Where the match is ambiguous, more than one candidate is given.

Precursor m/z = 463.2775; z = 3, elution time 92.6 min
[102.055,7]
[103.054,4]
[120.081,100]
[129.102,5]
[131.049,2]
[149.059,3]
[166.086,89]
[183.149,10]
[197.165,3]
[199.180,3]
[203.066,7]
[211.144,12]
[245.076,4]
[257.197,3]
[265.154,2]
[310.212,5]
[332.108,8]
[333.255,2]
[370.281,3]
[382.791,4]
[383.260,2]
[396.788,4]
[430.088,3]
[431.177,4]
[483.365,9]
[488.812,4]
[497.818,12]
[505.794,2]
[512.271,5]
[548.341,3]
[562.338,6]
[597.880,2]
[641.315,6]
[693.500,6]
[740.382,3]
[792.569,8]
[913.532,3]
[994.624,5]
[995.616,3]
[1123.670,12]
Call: KKLLPLVSDEVF
Match confidence: 0.99
Modifications: none
Chemical formula: C66H110N14O18
Theoretical neutral mass: 1386.8123 Da
Mass error: -1.1 ppm
Matched intensity: 89%
Backbone bonds with an ion: 8 of 11
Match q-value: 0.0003
Protein match: Glycogen phosphorylase, brain form (PYGB, P11216)
Location: 520-531
Organism: Homo sapiens
Order not shown by the fragments: P5-L6, S8-D9
Matched peaks: 166.086 is y1, 265.154 is y2, 257.197 is b2, 129.102 is b2^2+, 370.281 is b3, 483.365 is b4, 693.500 is b6, 792.569 is b7, 396.788 is b7^2+, 994.624 is b9, 497.818 is b9^2+, 1123.670 is b10, 562.338 is b10^2+, 488.812 is b9-H2O^2+, 183.149 is int LP-CO, 203.066 is int SD, 211.144 is int LP, 245.076 is int DE, 310.212 is int PLV, 332.108 is int SDE, 431.177 is int VSDE, 512.271 is int PLVSD, 641.315 is int PLVSDE, 102.055 is imm(E), 120.081 is imm(F)

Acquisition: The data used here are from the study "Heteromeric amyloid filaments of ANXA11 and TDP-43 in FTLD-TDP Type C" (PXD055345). Sample: Homo sapiens. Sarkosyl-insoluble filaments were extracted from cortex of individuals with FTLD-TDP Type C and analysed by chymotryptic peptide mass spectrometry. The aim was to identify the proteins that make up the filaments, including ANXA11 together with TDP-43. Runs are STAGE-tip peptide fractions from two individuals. Experimental condition: material: prefrontal cortex, sarkosyl-insoluble filament extract; clinical group: FTLD-TDP type C; extract: sarkosyl-insoluble, chymotrypsin digest; fraction: 1. Protease for the digest: chymotrypsin. How were the spectra acquired? On Q Exactive Plus, using HCD.